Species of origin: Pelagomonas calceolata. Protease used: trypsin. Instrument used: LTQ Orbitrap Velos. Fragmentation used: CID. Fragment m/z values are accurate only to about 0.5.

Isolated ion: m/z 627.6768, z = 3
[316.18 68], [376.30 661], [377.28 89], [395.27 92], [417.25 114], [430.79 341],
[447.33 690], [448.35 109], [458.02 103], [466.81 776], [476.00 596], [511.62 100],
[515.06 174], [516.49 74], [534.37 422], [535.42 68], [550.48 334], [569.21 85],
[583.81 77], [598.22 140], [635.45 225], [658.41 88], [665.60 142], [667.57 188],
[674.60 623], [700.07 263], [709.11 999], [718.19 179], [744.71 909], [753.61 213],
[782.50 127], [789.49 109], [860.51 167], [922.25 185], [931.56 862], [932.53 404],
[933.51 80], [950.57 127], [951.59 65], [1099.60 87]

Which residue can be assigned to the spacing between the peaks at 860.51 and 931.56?
The gap equals 71.05 and corresponds to alanine (A), which has a residue mass of 71.04.

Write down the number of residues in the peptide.
Its length is 14 residues.

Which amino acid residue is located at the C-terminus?
K, lysine.

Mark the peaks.
376.30 (y1 +K(tmt)) | 447.33 (y2 +A) | 534.37 (y3 +S) | 635.45 (y4 +T) | 782.50 (y5 +F) | 950.57 (y7 +PA) | 476.00 (y7^2+) | 511.62 (y8^2+ +A) | 658.41 (b4) | 789.49 (b5 +M) | 395.27 (b5^2+) | 860.51 (b6 +A) | 430.79 (b6^2+) | 931.56 (b7 +A) | 515.06 (b8^2+ +P) | 1099.60 (b9 +A) | 550.48 (b9^2+) | 674.60 (b11^2+ +FT) | 718.19 (b12^2+ +S) | 753.61 (b13^2+ +A) | 516.49 (y3-H2O) | 665.60 (b11-H2O^2+) | 709.11 (b12-H2O^2+) | 377.28 (y1 iso1) | 448.35 (y2 iso1) | 535.42 (y3 iso1) | 932.53 (b7 iso1) | 951.59 (y7 iso1)

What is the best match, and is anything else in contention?
(tmt)-ADELMAAPAFTSAK(tmt) [99%]

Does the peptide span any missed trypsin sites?
None.